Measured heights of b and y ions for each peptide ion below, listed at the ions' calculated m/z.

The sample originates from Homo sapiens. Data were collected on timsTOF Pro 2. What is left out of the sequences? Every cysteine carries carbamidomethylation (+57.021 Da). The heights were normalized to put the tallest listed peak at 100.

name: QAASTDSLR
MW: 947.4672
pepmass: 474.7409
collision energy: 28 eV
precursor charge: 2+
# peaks
[288.203, 14] y2
[375.235, 27] y3
[490.262, 25] y4
[591.310, 48] y5
[678.342, 64] y6
[749.379, 100] y7
[820.416, 25] y8
//

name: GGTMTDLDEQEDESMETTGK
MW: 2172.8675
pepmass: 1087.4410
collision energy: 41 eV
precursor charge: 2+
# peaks
[406.230, 75] y4
[448.186, 16] b5
[535.272, 100] y5
[676.297, 15] b7
[753.345, 56] y7
[791.324, 62] b8
[920.367, 31] b9
[997.414, 76] y9
[1048.425, 35] b10
[1126.457, 65] y10
[1254.515, 69] y11
[1292.495, 62] b12
[1383.558, 37] y12
//

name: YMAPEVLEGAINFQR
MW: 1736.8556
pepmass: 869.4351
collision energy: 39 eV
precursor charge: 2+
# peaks
[295.111, 91] b2
[303.178, 71] y2
[366.148, 58] b3
[450.246, 13] y3
[463.201, 26] b4
[564.289, 88] y4
[592.244, 46] b5
[677.373, 70] y5
[691.312, 65] b6
[748.410, 43] y6
[804.396, 64] b7
[805.432, 76] y7
[933.439, 40] b8
[934.474, 100] y8
[990.460, 53] b9
[1047.558, 69] y9
[1061.497, 25] b10
[1146.627, 31] y10
[1174.581, 12] b11
[1275.669, 22] y11
[1372.722, 61] y12
[1435.693, 21] b13
[1443.759, 72] y13
//

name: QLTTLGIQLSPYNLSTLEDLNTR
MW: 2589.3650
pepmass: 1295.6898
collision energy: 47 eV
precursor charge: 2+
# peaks
[276.167, 19] y2
[614.351, 58] b6
[618.321, 100] y5
[727.435, 17] b7
[747.363, 56] y6
[855.493, 58] b8
[1055.609, 58] b10
[1622.802, 64] y14
//

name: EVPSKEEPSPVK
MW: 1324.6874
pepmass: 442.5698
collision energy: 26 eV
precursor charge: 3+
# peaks
[229.118, 11] b2
[246.181, 8] y2
[343.234, 17] y3
[400.195, 16] b7(2+)
[430.266, 7] y4
[457.253, 17] y8(2+)
[500.769, 18] y9(2+)
[527.319, 38] y5
[540.764, 19] b10(2+)
[541.298, 23] b5
[549.295, 100] y10(2+)
[598.830, 11] y11(2+)
[656.361, 11] y6
[670.341, 9] b6
[785.404, 37] y7
[913.499, 18] y8
[1000.531, 14] y9
//

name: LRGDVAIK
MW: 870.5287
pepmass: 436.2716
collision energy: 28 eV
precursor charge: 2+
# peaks
[260.197, 17] y2
[270.192, 27] b2
[430.302, 11] y4
[442.241, 42] b4
[541.309, 20] b5
[545.329, 16] y5
[602.351, 19] y6
[612.346, 100] b6
[725.430, 47] b7
[758.452, 58] y7
//

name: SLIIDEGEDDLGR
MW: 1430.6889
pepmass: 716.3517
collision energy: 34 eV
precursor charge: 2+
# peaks
[201.123, 32] b2
[232.140, 13] y2
[314.207, 58] b3
[345.224, 13] y3
[427.292, 33] b4
[460.251, 21] y4
[542.318, 16] b5
[575.278, 26] y5
[671.361, 41] b6
[704.321, 17] y6
[728.383, 14] b7
[761.342, 90] y7
[857.425, 13] b8
[890.385, 47] y8
[972.452, 2] b9
[1005.412, 100] y9
[1087.479, 11] b10
[1118.496, 97] y10
[1200.563, 14] b11
[1231.580, 29] y11
[1257.584, 5] b12
//

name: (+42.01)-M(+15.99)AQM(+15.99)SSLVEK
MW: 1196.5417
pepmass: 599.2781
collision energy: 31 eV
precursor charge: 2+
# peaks
[261.090, 21] b2
[276.155, 20] y2
[375.224, 11] y3
[389.149, 15] b3
[809.407, 20] y7
[823.332, 11] b7
[922.401, 14] b8
[937.466, 100] y8
[1051.443, 37] b9
//

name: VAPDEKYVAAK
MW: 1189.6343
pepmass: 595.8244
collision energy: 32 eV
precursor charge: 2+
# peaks
[551.319, 9] y5
[679.414, 54] y6
[803.393, 57] b7
[808.456, 23] y7
[902.462, 32] b8
[923.483, 59] y8
[1020.536, 100] y9
[1091.573, 36] y10
//

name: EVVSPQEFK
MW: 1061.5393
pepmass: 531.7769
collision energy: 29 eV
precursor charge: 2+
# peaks
[229.118, 20] b2
[294.181, 24] y2
[328.187, 21] b3
[415.219, 20] b4
[423.224, 17] y3
[551.282, 22] y4
[640.330, 26] b6
[648.335, 88] y5
[735.367, 100] y6
[834.436, 90] y7
[933.504, 16] y8
//

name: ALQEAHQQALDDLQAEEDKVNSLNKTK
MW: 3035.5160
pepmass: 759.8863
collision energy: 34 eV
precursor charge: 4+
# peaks
[313.187, 54] b3
[376.255, 29] y3
[442.230, 19] b4
[452.267, 39] y8(2+)
[453.725, 50] b8(2+)
[489.244, 56] b9(2+)
[490.298, 26] y4
[516.314, 50] y9(2+)
[545.786, 74] b10(2+)
[573.828, 35] y10(2+)
[603.299, 14] b11(2+)
[603.382, 32] y5
[638.349, 24] y11(2+)
[650.326, 26] b6
[660.813, 36] b12(2+)
[690.414, 36] y6
[702.870, 89] y12(2+)
[717.355, 42] b13(2+)
[738.389, 67] y13(2+)
[778.384, 33] b7
[781.384, 30] b14(2+)
[802.418, 100] y14(2+)
[804.457, 23] y7
[816.902, 50] b15(2+)
[858.960, 30] y15(2+)
[903.526, 5] y8
[906.443, 68] b8
[916.473, 27] y16(2+)
[973.987, 81] y17(2+)
[977.480, 5] b9
[1030.529, 36] y18(2+)
[1066.047, 54] y19(2+)
[1067.506, 21] b19(2+)
[1090.564, 14] b10
[1117.040, 17] b20(2+)
[1130.077, 24] y20(2+)
[1146.648, 43] y10
[1194.106, 20] y21(2+)
[1217.578, 8] b22(2+)
[1320.618, 7] b12
[1362.675, 14] y24(2+)
[1475.770, 14] y13
//